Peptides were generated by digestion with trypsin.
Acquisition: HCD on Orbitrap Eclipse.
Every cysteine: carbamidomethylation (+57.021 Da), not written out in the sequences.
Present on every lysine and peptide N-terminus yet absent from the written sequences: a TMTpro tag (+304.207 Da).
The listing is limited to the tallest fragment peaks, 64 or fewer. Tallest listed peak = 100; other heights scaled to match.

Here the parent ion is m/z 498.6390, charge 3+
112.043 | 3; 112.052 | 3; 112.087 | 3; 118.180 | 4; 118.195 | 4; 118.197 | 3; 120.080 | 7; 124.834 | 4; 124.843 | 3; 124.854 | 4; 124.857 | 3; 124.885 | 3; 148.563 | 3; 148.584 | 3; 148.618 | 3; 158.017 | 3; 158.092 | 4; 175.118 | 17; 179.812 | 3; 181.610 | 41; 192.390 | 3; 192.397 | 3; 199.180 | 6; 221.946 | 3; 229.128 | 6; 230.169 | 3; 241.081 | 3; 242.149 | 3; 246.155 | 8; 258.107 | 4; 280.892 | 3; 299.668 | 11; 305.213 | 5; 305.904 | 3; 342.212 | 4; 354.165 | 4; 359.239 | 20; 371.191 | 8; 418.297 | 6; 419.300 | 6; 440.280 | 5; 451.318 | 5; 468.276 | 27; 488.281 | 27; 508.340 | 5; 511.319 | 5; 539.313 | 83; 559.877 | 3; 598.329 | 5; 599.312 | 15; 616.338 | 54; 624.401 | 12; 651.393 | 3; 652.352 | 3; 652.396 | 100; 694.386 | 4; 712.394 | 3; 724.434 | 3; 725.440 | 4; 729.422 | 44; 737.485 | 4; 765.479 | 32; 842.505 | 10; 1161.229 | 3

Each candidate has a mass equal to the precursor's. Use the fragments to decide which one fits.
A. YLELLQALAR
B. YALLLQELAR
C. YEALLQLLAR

YALLLQELAR, option B. Count of matched b and y ions: 4 for A, 11 for B and 4 for C.

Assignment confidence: 0.99
Fragment annotation:
* 175.118 = y1
* 246.155 = y2
* 359.239 = y3
* 488.281 = y4
* 616.338 = y5
* 729.422 = y6
* 842.505 = y7
* 468.276 = b1
* 539.313 = b2
* 652.396 = b3
* 765.479 = b4
* 158.092 = y1-NH3
* 229.128 = y2-NH3
* 342.212 = y3-NH3
* 598.329 = y5-H2O
* 599.312 = y5-NH3
* 299.668 = y5-H2O++
* 712.394 = y6-NH3
* 440.280 = a1
* 511.319 = a2
* 624.401 = a3
* 737.485 = a4
* 242.149 = int LQ
* 258.107 = int QE
* 371.191 = int LQE
* 112.087 = imm. R-NH3
* 305.213 = cleaved tag